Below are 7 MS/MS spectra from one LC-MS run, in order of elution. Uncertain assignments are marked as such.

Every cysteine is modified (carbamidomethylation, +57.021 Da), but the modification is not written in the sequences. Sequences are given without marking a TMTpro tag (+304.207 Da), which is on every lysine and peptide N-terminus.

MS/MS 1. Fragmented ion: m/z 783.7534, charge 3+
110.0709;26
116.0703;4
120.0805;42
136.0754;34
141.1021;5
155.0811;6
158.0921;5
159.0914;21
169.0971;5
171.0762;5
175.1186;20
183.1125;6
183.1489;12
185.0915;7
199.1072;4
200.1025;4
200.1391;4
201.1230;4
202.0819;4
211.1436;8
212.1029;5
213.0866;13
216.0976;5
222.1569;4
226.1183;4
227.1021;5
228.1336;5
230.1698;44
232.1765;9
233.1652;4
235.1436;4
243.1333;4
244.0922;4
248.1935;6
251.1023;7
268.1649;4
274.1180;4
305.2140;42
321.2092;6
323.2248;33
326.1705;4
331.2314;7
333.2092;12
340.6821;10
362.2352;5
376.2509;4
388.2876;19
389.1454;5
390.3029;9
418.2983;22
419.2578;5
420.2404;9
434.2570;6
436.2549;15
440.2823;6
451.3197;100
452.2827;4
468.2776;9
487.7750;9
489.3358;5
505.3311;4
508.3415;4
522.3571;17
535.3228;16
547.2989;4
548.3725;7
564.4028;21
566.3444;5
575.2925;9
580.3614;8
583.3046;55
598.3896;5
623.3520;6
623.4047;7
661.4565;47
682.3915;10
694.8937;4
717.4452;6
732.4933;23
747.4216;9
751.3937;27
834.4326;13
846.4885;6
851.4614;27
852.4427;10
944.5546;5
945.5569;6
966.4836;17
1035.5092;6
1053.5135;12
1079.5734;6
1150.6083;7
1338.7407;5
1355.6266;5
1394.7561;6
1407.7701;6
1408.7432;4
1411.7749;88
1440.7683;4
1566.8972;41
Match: YDPATNSWDYVAPLK via the M+1 peak
ID confidence: very high, 99%
Other contenders: none
Calculated mass: 2347.2345 Da
Measured neutral mass: 2348.238 Da (M+1 peak)
Ion assignments:
y1: 451.3197
y2: 564.4028
y3: 661.4565
y3++: 331.2314
y4: 732.4933
b1: 468.2776
b2: 583.3046
b4: 751.3937
b5: 852.4427
b6: 966.4836
b7: 1053.5135
b5-H2O: 834.4326
b7-H2O: 1035.5092
a1: 440.2823
VAP internal: 268.1649
SWD internal: 389.1454
imm(Y): 136.0754
imm(W): 159.0914
intact tag: 305.2140

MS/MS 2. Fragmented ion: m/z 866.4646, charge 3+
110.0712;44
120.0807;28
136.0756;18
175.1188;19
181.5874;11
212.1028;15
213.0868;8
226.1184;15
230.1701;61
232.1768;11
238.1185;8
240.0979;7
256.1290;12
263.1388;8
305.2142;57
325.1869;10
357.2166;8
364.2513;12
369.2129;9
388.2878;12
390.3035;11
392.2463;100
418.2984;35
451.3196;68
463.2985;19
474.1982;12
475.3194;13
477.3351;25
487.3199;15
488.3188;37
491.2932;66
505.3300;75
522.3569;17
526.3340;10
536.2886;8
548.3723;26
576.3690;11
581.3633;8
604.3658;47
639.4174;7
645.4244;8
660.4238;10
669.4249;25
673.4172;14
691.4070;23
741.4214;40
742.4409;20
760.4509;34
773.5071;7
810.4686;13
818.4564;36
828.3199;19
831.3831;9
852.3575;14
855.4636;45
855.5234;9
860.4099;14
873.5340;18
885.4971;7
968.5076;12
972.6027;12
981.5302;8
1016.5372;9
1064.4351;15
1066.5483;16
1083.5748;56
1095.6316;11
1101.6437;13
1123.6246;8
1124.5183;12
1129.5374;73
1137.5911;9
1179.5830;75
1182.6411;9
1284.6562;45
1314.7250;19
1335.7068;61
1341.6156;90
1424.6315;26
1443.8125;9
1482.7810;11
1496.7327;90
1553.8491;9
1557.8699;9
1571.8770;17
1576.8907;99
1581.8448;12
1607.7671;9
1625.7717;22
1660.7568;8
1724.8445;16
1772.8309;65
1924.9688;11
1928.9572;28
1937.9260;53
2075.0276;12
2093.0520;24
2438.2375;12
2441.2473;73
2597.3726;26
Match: SLPASLVEPDFVMTDFAK with a sodium ion in place of a proton (+21.982 Da); the site is not settled
ID confidence: high, 90%
Other contenders: none
Measured neutral mass: 2596.372 Da
Ion assignments:
y1: 451.3196
y2: 522.3569
y3: 669.4249
y5: 885.4971
y6: 1016.5372
y10: 1496.7327
y11: 1625.7717
y12: 1724.8445
y14: 1924.9688
y16: 2093.0520
b1: 392.2463
b2: 505.3300
b4: 673.4172
b5: 760.4509
b6: 873.5340
b7: 972.6027
b8: 1101.6437
b10: 1335.7068
b11: 1482.7810
b12: 1581.8448
b15: 1928.9572
y11-H2O: 1607.7671
y16-H2O: 2075.0276
b2-H2O: 487.3199
b5-H2O: 742.4409
b6-H2O: 855.5234
a1: 364.2513
a2: 477.3351
a4: 645.4244
a12: 1553.8491
prec: 2597.3726
PAS-H2O internal: 238.1185
PAS internal: 256.1290
LPAS internal: 369.2129
imm(F): 120.0807
intact tag: 305.2142

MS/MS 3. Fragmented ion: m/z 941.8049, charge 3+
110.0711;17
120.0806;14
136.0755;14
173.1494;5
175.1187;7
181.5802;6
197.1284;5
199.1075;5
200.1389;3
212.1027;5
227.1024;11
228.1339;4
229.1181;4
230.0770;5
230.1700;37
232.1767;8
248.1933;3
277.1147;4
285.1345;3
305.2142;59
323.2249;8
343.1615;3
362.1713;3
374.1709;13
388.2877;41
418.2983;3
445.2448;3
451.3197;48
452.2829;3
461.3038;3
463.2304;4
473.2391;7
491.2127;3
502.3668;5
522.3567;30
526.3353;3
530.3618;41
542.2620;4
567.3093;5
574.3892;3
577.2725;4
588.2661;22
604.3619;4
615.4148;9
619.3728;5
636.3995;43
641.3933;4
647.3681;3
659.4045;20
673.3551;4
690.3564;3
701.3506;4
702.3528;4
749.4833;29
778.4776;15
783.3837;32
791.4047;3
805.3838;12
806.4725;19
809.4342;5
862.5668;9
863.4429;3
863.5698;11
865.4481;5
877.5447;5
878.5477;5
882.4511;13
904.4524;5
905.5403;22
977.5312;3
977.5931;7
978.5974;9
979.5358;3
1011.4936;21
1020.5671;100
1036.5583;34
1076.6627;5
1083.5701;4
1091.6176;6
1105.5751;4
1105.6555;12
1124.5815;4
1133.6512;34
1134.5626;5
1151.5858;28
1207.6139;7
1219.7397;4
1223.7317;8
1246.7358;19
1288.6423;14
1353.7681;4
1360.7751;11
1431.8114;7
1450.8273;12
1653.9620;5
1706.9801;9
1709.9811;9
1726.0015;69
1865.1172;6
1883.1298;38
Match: FDTDVELTYFHN[+0.9840]GGILNYMIR
ID confidence: moderate, 70%
Other contenders: none of these (very low, 30%)
Measured neutral mass: 2822.393 Da
Ion assignments:
y1: 175.1187
y6: 809.4342
y8: 979.5358
y9: 1036.5583
y10: 1151.5858
y11: 1288.6423
b1: 452.2829
b2: 567.3093
b4: 783.3837
b5: 882.4511
b6: 1011.4936
b7: 1124.5815
y10-NH3: 1134.5626
b8-H2O: 1207.6139
imm(H): 110.0711
imm(F): 120.0806
imm(Y): 136.0755
intact tag: 305.2142

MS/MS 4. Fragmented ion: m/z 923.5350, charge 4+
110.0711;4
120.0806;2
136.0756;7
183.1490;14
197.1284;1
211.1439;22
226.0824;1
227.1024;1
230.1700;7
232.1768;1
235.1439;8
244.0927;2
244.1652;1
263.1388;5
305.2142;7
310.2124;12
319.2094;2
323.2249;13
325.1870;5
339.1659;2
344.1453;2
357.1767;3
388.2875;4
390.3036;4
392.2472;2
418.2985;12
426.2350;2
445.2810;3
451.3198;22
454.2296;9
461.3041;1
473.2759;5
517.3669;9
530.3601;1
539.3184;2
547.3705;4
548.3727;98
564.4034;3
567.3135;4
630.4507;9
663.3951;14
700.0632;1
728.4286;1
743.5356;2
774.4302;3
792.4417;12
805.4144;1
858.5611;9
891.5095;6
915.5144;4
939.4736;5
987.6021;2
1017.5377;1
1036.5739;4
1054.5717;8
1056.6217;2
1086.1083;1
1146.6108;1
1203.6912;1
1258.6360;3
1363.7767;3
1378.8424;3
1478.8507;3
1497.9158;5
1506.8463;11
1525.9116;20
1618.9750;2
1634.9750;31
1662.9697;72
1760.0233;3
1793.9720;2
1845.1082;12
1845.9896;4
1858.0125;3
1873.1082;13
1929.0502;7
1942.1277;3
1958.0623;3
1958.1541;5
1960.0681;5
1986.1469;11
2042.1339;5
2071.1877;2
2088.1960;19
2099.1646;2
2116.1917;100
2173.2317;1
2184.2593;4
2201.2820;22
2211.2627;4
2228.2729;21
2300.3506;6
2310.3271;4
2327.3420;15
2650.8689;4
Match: FRIVLLDESFHPLNELVPLVYVEDPK via the M+1 peak
ID confidence: high, 85%
Other contenders: none of these (very low, 15%)
Calculated mass: 3689.0730 Da
Measured neutral mass: 3690.111 Da (M+1 peak)
Ion assignments:
y1: 451.3198
y2: 548.3727
y3: 663.3951
y4: 792.4417
y5: 891.5095
y6: 1054.5717
y9: 1363.7767
y2-H2O: 530.3601
y4-H2O: 774.4302
y6-H2O: 1036.5739
LVP internal: 310.2124
PLN internal: 325.1870
LNE-H2O internal: 339.1659
VED internal: 344.1453
LNE internal: 357.1767
PLNE internal: 454.2296
PLVY internal: 473.2759
PLNEL internal: 567.3135
imm(H): 110.0711
imm(F): 120.0806
imm(Y): 136.0756
intact tag: 305.2142

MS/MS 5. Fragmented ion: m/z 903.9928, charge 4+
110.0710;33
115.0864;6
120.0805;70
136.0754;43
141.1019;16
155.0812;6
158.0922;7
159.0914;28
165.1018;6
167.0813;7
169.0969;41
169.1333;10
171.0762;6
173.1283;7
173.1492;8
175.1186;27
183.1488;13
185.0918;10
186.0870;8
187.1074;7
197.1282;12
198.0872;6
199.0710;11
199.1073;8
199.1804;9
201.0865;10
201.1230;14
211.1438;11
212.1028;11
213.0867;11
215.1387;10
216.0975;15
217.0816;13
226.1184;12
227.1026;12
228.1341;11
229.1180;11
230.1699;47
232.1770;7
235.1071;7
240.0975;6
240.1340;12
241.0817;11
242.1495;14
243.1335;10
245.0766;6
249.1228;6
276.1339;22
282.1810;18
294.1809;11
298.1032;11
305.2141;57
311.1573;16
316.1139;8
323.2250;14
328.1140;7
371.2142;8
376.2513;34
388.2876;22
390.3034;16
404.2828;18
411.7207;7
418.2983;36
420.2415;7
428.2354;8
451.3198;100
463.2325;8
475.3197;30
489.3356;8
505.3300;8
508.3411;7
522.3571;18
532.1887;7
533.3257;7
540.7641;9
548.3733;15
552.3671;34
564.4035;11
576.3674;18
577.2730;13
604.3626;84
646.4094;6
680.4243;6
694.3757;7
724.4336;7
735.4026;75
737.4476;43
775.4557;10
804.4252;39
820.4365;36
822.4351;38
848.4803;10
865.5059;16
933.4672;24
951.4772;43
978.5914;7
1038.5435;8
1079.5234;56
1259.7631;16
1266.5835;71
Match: AVEMSEEADILSVSQFQLAPAILQGQTK via the M+1 peak
ID confidence: very high, 98%
Other contenders: none
Calculated mass: 3610.9413 Da
Measured neutral mass: 3611.942 Da (M+1 peak)
Ion assignments:
y1: 451.3198
y2: 552.3671
y3: 680.4243
y4: 737.4476
y5: 865.5059
y6: 978.5914
y9: 1259.7631
b1: 376.2513
b2: 475.3197
b3: 604.3626
b4: 735.4026
b5: 822.4351
b6: 951.4772
b9: 1266.5835
y5-NH3: 848.4803
b5-H2O: 804.4252
b6-H2O: 933.4672
a3: 576.3674
AP-CO internal: 141.1019
QG-CO internal: 158.0922
AP internal: 169.0969
LS-CO internal: 173.1283
QG internal: 186.0870
SV internal: 187.1074
SQ-H2O internal: 198.0872
SE-H2O internal: 199.0710
EA internal: 201.0865
LS internal: 201.1230
SQ internal: 216.0975
SE internal: 217.0816
VE internal: 229.1180
APA internal: 240.1340
QL internal: 242.1495
QF internal: 276.1339
LAP internal: 282.1810
EAD-H2O internal: 298.1032
EAD internal: 316.1139
imm(F): 120.0805
intact tag: 305.2141

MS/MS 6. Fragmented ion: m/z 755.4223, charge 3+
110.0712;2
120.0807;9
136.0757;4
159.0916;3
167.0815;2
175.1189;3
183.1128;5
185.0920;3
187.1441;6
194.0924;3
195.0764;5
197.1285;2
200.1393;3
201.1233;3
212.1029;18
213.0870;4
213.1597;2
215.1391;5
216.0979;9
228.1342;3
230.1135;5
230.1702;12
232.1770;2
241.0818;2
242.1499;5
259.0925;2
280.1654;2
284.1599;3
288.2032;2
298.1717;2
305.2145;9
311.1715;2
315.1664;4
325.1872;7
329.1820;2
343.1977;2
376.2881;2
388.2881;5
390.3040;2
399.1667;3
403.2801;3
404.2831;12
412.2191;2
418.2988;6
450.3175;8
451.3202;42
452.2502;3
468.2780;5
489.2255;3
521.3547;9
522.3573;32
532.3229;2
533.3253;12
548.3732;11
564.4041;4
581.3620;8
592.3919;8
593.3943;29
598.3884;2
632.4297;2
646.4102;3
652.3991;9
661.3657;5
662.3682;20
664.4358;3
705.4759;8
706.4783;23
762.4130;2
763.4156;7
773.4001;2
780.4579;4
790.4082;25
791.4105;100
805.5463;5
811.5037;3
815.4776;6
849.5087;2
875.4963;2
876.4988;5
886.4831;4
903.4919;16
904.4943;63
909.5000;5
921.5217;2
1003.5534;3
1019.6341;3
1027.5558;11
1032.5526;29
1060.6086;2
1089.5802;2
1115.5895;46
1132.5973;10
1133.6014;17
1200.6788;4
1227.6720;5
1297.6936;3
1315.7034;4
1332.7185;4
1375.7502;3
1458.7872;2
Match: YLAQEVNIPDWIVELR via the M+2 peak
ID confidence: moderate, 75%
Other contenders: none of these (very low, 25%)
Measured neutral mass: 2263.245 Da (M+2 peak)
Ion assignments:
y1: 175.1189
y2: 288.2032
y6: 815.4776
y8: 1027.5558
b1: 468.2780
b2: 581.3620
b3: 652.3991
b4: 780.4579
b5: 909.5000
imm(Y): 136.0757
imm(W): 159.0916
intact tag: 305.2145

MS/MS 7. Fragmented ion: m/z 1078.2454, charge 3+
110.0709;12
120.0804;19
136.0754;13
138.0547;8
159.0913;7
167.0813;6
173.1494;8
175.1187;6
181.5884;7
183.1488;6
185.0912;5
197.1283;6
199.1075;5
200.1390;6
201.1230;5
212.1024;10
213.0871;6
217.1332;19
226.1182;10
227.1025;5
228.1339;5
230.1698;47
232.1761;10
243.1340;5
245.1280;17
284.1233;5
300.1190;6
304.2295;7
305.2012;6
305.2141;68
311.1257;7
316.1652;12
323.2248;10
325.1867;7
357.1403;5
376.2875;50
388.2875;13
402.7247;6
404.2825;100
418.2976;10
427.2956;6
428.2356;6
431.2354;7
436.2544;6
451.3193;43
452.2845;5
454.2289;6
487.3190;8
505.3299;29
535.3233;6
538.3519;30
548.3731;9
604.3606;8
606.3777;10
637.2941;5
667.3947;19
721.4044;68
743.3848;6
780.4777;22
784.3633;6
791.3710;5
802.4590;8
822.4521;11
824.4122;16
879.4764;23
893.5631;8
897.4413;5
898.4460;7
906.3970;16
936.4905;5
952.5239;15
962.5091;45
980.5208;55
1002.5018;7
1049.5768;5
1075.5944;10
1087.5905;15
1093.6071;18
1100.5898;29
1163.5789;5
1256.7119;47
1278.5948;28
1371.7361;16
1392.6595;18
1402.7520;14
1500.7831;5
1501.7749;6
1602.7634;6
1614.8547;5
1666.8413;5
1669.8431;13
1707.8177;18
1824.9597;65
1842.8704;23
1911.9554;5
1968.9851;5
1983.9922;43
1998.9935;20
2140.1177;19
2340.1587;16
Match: VTTDTGTIPFAPNLEDINNILESK + a sodium ion in place of a proton (+21.982 Da) (site open)
ID confidence: high, 90%
Other contenders: none
Measured neutral mass: 3231.714 Da
Ion assignments:
y1: 451.3193
y2: 538.3519
y3: 667.3947
y4: 780.4777
y5: 893.5631
y9: 1371.7361
y10: 1500.7831
y13: 1824.9597
y16: 2140.1177
b1: 404.2825
b2: 505.3299
b3: 606.3777
b4: 721.4044
b5: 822.4521
b6: 879.4764
b7: 980.5208
b8: 1093.6071
b16: 1998.9935
b19: 2340.1587
b2-H2O: 487.3190
b7-H2O: 962.5091
b8-H2O: 1075.5944
a1: 376.2875
a7: 952.5239
NL-CO internal: 200.1390
PN internal: 212.1024
PF-CO internal: 217.1332
NL internal: 228.1339
LE internal: 243.1340
PF internal: 245.1280
PFA internal: 316.1652
PNL internal: 325.1867
PNLE internal: 454.2289
imm(F): 120.0804
intact tag: 305.2141
y10 M+1: 1501.7749

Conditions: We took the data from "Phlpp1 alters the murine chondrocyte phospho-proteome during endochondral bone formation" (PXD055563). Sample: Mus musculus. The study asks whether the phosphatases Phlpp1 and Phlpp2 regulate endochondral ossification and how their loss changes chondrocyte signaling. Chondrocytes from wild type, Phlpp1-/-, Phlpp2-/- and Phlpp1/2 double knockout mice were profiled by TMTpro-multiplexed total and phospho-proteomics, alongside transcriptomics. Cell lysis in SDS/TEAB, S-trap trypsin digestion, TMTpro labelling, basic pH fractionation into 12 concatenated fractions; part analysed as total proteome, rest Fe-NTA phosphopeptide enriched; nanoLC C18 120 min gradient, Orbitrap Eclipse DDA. Experimental condition: material: chondrocytes; extract: total protein (unenriched); fraction: 07. Cleaved with trypsin.